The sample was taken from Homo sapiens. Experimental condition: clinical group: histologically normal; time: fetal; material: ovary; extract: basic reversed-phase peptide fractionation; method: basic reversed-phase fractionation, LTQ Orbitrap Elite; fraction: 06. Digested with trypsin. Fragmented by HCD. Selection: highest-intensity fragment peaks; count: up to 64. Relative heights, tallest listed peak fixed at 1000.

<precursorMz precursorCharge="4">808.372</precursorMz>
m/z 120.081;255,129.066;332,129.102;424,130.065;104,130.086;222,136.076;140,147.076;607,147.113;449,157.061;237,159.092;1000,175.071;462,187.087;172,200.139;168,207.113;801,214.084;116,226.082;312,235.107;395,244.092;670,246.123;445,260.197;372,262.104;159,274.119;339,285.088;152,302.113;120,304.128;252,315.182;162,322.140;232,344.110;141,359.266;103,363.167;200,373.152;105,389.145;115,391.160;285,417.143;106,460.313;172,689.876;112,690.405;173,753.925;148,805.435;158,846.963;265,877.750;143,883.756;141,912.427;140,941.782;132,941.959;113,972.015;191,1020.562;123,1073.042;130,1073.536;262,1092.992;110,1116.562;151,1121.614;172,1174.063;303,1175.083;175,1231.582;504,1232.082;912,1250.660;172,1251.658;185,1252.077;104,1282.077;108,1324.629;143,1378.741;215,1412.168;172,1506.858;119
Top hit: SSSFSSWDDSSDSYWKKETSKDTETVLK (high, 99%)
Monoisotopic mass: 3229.4575 Da
Neutral mass: 3229.459 Da
Order not fixed by the main ion series: F4-S5, S11-D12, S13-Y14, S20-K21, T23-E24
Ions assigned: y1 at 147.113; y2 at 260.197; y3 at 359.266; y4 at 460.313; y6 at 690.405; y7 at 805.435; y9 at 1020.562; y10 at 1121.614; y11 at 1250.660; y12 at 1378.741; y12++ at 689.876; y13 at 1506.858; y13++ at 753.925; y14++ at 846.963; y16++ at 972.015; y18++ at 1073.042; y19++ at 1116.562; y20++ at 1174.063; y21++ at 1231.582; y22++ at 1324.629; y23+++ at 912.427; b2 at 175.071; b3 at 262.104; y1-H2O at 129.102; y1-NH3 at 130.086; b2-H2O at 157.061; b3-H2O at 244.092; b4-H2O at 391.160; a2 at 147.076; internal SF-CO at 207.113; internal SF at 235.107; internal SW-CO at 246.123; internal SW at 274.119; internal WD at 302.113; internal SSF-H2O at 304.128; internal WK at 315.182; internal SSF at 322.140; internal SWD at 389.145; internal WDD at 417.143; immonium F at 120.081; immonium Y at 136.076; immonium W at 159.092; y18++ M+1 at 1073.536; y21++ M+1 at 1232.082; y11 M+1 at 1251.658